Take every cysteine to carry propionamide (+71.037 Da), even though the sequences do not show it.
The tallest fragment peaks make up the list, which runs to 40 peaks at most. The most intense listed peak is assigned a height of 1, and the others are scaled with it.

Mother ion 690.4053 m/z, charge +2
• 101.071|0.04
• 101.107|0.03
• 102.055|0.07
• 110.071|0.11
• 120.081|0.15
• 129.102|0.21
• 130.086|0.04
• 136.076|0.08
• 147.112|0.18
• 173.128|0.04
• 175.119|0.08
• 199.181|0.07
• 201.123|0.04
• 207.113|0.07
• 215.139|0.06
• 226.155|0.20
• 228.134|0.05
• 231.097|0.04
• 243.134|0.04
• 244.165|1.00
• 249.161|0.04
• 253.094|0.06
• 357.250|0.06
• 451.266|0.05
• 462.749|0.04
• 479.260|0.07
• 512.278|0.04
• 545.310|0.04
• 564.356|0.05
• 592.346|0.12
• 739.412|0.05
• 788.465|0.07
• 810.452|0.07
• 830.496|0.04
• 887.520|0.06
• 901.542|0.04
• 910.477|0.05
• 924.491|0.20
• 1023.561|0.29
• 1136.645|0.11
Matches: {"LLDHLFANVIPK": 0.99}
Modified residues: none | Matched intensity: 79% | Backbone bonds with an ion: 8 of 11 | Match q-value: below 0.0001 | Protein's organism: Bos taurus | Precursor neutral mass: 1378.796 Da
Fragment assignments: imm K (101.107), imm H (110.071), imm F (120.081), y1-H2O (129.102), y1-NH3 (130.086), y1 (147.112), a2 (199.181), y2-H2O (226.155), y2 (244.165), internal DH (253.094), y3 (357.250), a4 (451.266), b8++ (462.749), b4 (479.260), b9++ (512.278), b5 (592.346), b6 (739.412), y7 (788.465), b7 (810.452), y8 (901.542), b8 (924.491), b9 (1023.561), b10 (1136.645)

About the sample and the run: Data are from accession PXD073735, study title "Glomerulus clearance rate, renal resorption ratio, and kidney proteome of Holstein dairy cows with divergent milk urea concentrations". The sample was sourced from Bos taurus. Recorded for this sample: strain: German Holstein; material: kidney cortex and medulla; medium: total mixed ration, 15% crude protein. The protease used was trypsin. Instrument used: Q Exactive HF.